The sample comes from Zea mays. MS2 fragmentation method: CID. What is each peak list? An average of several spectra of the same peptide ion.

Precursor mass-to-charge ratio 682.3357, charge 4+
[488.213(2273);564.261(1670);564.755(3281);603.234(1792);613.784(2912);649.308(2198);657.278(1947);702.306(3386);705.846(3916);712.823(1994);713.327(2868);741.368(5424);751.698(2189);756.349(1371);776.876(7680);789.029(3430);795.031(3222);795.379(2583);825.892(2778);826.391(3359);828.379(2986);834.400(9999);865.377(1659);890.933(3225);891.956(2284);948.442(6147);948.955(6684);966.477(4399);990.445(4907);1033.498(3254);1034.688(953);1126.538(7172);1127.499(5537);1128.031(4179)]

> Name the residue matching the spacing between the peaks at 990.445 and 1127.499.
gap=137.054; residue=histidine (H); residue mass=137.059

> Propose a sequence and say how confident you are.
LMVMGEGLDLDAALAVHYAVQHC[Carbamidomethyl]GR
Confidence: 0.99

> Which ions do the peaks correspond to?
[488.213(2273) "?";564.261(1670) "y9^2";564.755(3281) "?";603.234(1792) "?";613.784(2912) "y10^2";649.308(2198) "y11^2";657.278(1947) "y5";702.306(3386) "?";705.846(3916) "y12^2";712.823(1994) "?";713.327(2868) "?";741.368(5424) "y13^2";751.698(2189) "?";756.349(1371) "y6";776.876(7680) "y14^2";789.029(3430) "?";795.031(3222) "y22^3";795.379(2583) "y22^3 13C";825.892(2778) "y15-NH3^2";826.391(3359) "y15-NH3^2 13C";828.379(2986) "?";834.400(9999) "y15^2";865.377(1659) "?";890.933(3225) "y16^2";891.956(2284) "?";948.442(6147) "y17^2";948.955(6684) "y17^2 13C";966.477(4399) "?";990.445(4907) "y8";1033.498(3254) "y19^2";1034.688(953) "?";1126.538(7172) "y21^2";1127.499(5537) "y9";1128.031(4179) "?"]

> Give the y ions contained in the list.
y5, y6, y8, y9, y10, y11, y12, y13, y14, y15, y16, y17, y19, y21 and y22.

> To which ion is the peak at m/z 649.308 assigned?
The peak at m/z 649.308 belongs to y11^2, i.e. the last 11 residues (AVHYAVQHCGR), charge 2+.

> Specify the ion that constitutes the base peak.
Ion: y15^2. m/z: 834.400. Corresponds to the last 15 residues (DAALAVHYAVQHCGR), charge 2+.